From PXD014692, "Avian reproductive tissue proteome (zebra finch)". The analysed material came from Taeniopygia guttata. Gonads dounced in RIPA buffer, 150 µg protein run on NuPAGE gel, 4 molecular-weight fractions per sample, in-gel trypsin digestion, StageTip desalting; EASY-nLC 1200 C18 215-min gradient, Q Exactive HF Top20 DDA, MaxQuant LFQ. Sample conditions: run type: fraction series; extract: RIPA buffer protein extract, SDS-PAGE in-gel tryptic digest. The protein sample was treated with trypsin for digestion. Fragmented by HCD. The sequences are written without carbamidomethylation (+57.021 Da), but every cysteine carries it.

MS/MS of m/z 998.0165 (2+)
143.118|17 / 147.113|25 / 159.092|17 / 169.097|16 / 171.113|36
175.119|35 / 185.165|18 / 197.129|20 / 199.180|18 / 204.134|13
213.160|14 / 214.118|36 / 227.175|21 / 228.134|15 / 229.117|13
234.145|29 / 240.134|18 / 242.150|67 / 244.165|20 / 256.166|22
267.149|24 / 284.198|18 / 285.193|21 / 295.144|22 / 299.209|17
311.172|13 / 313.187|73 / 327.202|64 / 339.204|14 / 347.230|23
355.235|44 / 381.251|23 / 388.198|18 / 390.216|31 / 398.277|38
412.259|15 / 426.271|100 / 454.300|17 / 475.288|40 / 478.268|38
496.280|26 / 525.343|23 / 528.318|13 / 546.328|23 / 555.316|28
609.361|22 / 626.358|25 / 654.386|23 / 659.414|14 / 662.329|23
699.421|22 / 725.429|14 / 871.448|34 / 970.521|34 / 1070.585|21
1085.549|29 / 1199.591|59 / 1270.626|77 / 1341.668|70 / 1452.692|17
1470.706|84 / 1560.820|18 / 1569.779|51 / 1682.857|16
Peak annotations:
* 147.113 = y1 +K
* 234.145 = y2 +S
* 347.230 = y3 +L
* 475.288 = y5 +GA
* 546.328 = y6 +A
* 659.414 = y7 +L
* 1085.549 = y11
* 1199.591 = y12 +N
* 1270.626 = y13 +A
* 1341.668 = y14 +A
* 1470.706 = y15 +E
* 1569.779 = y16 +V
* 1682.857 = y17 +L
* 171.113 = b2 +VA
* 242.150 = b3 +A
* 313.187 = b4 +A
* 426.271 = b5 +L
* 525.343 = b6 +V
* 654.386 = b7 +E
* 725.429 = b8 +A
* 528.318 = y6-H2O
* 871.448 = y9-H2O
* 970.521 = y10-H2O
* 662.329 = y14-H2O++
* 1452.692 = y15-H2O
* 143.118 = a2
* 285.193 = a4
* 398.277 = a5
* 185.165 = internal LV-CO
* 213.160 = internal LV
* 214.118 = internal AAA
* 229.117 = internal VE
* 256.166 = internal AAL
* 284.198 = internal ALV
* 327.202 = internal AAAL
* 355.235 = internal AALV
Leading candidate: VAAALVEAANN[Ammonia-loss]VDDLAGALSK
Match confidence: medium, 65%
Not ruled out: VAAALVEAAN[Ammonia-loss]NVDDLAGALSK - very low, 5%
Localization is not certain.
Precursor neutral mass: 1994.018 Da